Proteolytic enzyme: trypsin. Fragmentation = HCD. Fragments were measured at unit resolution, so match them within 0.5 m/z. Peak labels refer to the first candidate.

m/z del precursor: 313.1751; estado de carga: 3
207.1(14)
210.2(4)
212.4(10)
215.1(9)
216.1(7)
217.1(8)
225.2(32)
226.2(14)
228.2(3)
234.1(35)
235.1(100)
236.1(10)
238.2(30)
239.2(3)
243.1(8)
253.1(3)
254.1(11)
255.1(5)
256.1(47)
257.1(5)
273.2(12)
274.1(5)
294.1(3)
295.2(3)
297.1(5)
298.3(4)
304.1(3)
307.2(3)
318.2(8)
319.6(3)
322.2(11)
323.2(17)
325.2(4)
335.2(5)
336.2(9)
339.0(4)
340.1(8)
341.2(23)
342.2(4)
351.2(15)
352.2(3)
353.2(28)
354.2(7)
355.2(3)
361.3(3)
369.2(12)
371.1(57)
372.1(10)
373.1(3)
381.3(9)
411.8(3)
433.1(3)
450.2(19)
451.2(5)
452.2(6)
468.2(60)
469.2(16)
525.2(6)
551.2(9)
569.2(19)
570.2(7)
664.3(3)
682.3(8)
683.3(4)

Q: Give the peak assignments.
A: [(234.1, "y2 +SK"), (371.1, "y3 +H"), (468.2, "y4 +P"), (235.1, "y4(2+)"), (569.2, "y5 +T"), (682.3, "y6 +I"), (256.1, "b3 +PGT"), (369.2, "b4 +I"), (450.2, "y4-H2O"), (551.2, "y5-H2O"), (452.2, "b5-H2O"), (353.2, "y3-H2O or b7(2+)"), (372.1, "y3 M+1"), (469.2, "y4 M+1"), (570.2, "y5 M+1"), (683.3, "y6 M+1")]

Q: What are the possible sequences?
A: PGTITPHSK 99%

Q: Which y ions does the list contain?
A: y2, y3, y4, y5 and y6.

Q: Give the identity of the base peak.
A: Assignment for m/z 235.1: y4(2+), i.e. the last 4 residues (PHSK), charge 2+.

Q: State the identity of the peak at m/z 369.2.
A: What appears at m/z 369.2 is b4, namely the first 4 residues (PGTI), charge 1+.

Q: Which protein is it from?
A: Elongation factor Tu (tuf, P33166), residues 298 to 306.